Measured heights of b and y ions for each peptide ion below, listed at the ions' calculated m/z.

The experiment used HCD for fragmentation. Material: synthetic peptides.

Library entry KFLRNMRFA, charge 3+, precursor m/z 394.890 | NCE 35
mz[237.123] = 4 = y(2)
mz[393.224] = 2 = y(3)
mz[395.723] = 1 = b(6)^2
mz[397.708] = 3 = y(6)^2
mz[454.250] = 20 = y(7)^2
mz[524.265] = 3 = y(4)
mz[527.784] = 100 = y(8)^2
mz[638.308] = 7 = y(5)

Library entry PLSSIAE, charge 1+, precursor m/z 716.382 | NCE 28
mz[148.060] = 8 = y(1)
mz[211.144] = 4 = b(2)
mz[219.098] = 8 = y(2)
mz[298.176] = 8 = b(3)
mz[332.182] = 7 = y(3)
mz[385.208] = 100 = b(4)
mz[498.292] = 82 = b(5)
mz[506.246] = 3 = y(5)
mz[569.329] = 59 = b(6)

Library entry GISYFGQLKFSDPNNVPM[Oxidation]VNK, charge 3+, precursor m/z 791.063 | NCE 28
mz[147.113] = 4 = y(1)
mz[171.113] = 22 = b(2)
mz[258.145] = 17 = b(3)
mz[261.156] = 11 = y(2)
mz[302.660] = 2 = y(5)^2
mz[360.224] = 8 = y(3)
mz[421.208] = 3 = b(4)
mz[507.260] = 3 = y(4)
mz[514.763] = 25 = y(9)^2
mz[568.277] = 3 = b(5)
mz[572.277] = 2 = y(10)^2
mz[604.312] = 100 = y(5)
mz[672.335] = 1 = b(12)^2
mz[703.381] = 10 = y(6)
mz[753.357] = 6 = b(7)
mz[777.883] = 2 = b(14)^2
mz[809.917] = 4 = y(14)^2
mz[817.424] = 11 = y(7)
mz[834.904] = 2 = b(15)^2
mz[866.441] = 5 = b(8)
mz[873.946] = 2 = y(15)^2
mz[884.439] = 3 = b(16)^2
mz[902.457] = 22 = y(16)^2
mz[931.467] = 5 = y(8)
mz[975.991] = 18 = y(17)^2
mz[994.536] = 2 = b(9)
mz[1028.519] = 28 = y(9)
mz[1057.522] = 6 = y(18)^2
mz[1101.038] = 14 = y(19)^2
mz[1141.604] = 2 = b(10)
mz[1143.546] = 3 = y(10)
mz[1228.636] = 2 = b(11)
mz[1230.578] = 6 = y(11)
mz[1343.663] = 15 = b(12)
mz[1377.647] = 7 = y(12)
mz[1505.742] = 2 = y(13)

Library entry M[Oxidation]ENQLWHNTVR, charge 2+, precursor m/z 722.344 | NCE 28
mz[175.119] = 24 = y(1)
mz[274.187] = 8 = y(2)
mz[277.085] = 19 = b(2)
mz[375.235] = 13 = y(3)
mz[391.128] = 14 = b(3)
mz[406.712] = 2 = y(6)^2
mz[463.254] = 2 = y(7)^2
mz[489.278] = 48 = y(4)
mz[519.187] = 33 = b(4)
mz[527.283] = 5 = y(8)^2
mz[584.305] = 49 = y(9)^2
mz[626.337] = 100 = y(5)
mz[632.271] = 28 = b(5)
mz[648.826] = 9 = y(10)^2
mz[812.416] = 100 = y(6)
mz[818.350] = 9 = b(6)
mz[925.500] = 40 = y(7)
mz[955.409] = 12 = b(7)
mz[1053.559] = 18 = y(8)
mz[1069.452] = 4 = b(8)
mz[1167.602] = 19 = y(9)
mz[1170.500] = 3 = b(9)
mz[1269.568] = 7 = b(10)
mz[1296.644] = 3 = y(10)